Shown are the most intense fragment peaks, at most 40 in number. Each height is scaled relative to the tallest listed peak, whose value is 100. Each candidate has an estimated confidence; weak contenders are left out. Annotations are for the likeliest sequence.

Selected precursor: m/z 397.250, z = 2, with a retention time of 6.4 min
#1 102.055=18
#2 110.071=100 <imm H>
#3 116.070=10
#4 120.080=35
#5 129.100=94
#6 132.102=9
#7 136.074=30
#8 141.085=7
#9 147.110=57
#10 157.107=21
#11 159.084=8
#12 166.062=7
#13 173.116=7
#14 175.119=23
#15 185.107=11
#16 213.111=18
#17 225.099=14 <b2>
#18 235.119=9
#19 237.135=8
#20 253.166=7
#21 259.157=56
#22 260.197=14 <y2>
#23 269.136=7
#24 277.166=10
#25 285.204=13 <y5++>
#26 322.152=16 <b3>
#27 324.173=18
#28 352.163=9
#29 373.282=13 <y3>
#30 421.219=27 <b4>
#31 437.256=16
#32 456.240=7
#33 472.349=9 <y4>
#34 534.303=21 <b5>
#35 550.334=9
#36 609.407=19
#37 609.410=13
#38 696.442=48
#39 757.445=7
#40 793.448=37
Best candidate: SHPVLLK [50%]; else SHVPLLK [20%]
These differ by one swap of neighbours.

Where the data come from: The proteins had been digested by trypsin.